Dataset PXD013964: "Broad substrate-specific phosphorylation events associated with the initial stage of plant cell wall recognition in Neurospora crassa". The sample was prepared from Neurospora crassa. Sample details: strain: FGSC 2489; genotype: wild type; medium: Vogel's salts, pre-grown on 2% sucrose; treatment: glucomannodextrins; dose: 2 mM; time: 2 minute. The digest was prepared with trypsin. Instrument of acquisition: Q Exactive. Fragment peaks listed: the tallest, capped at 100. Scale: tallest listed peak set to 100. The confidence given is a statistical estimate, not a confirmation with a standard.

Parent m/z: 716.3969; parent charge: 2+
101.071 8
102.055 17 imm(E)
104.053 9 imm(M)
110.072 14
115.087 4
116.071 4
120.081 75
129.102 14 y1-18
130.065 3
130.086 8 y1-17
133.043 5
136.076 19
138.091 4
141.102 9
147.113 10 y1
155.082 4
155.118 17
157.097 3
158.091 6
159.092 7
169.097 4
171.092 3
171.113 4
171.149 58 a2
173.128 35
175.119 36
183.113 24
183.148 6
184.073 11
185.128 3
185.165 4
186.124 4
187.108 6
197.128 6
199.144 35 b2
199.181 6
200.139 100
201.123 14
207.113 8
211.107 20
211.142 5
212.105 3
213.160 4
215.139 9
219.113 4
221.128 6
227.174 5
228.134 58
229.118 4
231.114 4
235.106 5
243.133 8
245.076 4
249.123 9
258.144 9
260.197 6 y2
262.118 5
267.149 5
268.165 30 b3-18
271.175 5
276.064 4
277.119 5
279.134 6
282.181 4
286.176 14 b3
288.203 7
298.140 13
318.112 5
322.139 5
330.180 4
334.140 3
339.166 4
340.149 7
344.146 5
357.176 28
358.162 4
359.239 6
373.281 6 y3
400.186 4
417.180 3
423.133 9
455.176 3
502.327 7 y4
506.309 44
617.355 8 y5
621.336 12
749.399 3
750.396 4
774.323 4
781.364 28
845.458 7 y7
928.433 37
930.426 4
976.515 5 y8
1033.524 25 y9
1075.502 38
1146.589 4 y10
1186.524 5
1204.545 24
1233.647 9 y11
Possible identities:
1. VVSIGMEVDELLK | fairly confident, 90%
Calculated monoisotopic mass: 1430.7691 Da
Mass error: +7.1 ppm
Matched intensity: 22%
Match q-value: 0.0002
Source protein: Alanine--tRNA ligase (ALA1, Q7SHP9)
Organism: Neurospora crassa